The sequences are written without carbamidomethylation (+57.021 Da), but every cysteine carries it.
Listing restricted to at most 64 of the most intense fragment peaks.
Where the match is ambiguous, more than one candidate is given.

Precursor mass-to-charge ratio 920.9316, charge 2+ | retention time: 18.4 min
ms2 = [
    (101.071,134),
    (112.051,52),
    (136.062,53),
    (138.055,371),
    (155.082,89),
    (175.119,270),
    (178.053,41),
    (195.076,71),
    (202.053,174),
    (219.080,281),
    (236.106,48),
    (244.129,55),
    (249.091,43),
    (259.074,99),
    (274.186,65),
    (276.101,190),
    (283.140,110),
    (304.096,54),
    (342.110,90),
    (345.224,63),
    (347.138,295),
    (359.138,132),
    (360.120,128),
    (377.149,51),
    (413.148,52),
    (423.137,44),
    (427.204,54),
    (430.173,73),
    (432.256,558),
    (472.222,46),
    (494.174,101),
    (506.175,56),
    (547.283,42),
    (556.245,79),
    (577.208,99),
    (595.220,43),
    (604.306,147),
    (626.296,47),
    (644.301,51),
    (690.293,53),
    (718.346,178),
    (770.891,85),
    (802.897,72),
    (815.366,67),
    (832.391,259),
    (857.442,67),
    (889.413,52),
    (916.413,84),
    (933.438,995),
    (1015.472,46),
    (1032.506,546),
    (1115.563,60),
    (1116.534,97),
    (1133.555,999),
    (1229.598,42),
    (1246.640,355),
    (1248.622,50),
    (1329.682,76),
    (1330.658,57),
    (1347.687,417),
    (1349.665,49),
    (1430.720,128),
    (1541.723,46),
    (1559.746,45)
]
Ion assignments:
175.12	y1
274.19	y2
345.22	y3
432.26	y4
547.28	y5
604.31	y6
718.35	y7
832.39	y8
933.44	y9
1032.51	y10
1133.56	y11
1246.64	y12
1347.69	y13
219.08	b2
347.14	b3
494.17	b4
595.22	b5
815.37	y8-NH3
916.41	y9-NH3
1015.47	y10-NH3
1116.53	y11-NH3
1329.68	y13-H2O
1330.66	y13-NH3
1430.72	y14-CH4SO
155.08	b2-CH4SO
283.14	b3-CH4SO
430.17	b4-CH4SO
577.21	b5-H2O
690.29	b6-H2O
249.09	int M[Oxidation]T
276.10	int M[Oxidation]Q
359.14	int QM[Oxidation]T-H2O
377.15	int QM[Oxidation]T
423.14	int M[Oxidation]QM[Oxidation]
101.07	imm. Q
Best candidate: AM[Oxidation]QM[Oxidation]TLTVTNNGDSAVR
Confidence: 99%
Error: +1.7 ppm | Matched intensity: 77% | Bonds covered: 15 of 16 | Order not fixed by the main ion series: A1-M2

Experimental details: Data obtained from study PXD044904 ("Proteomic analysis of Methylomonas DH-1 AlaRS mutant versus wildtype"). Sample from Methylomonas sp. The sample: strain: DH-1; material: cells; medium: nitrate mineral salts medium with 20% methane. Digest: trypsin. The instrument was Q Exactive Plus, and the fragmentation method was HCD.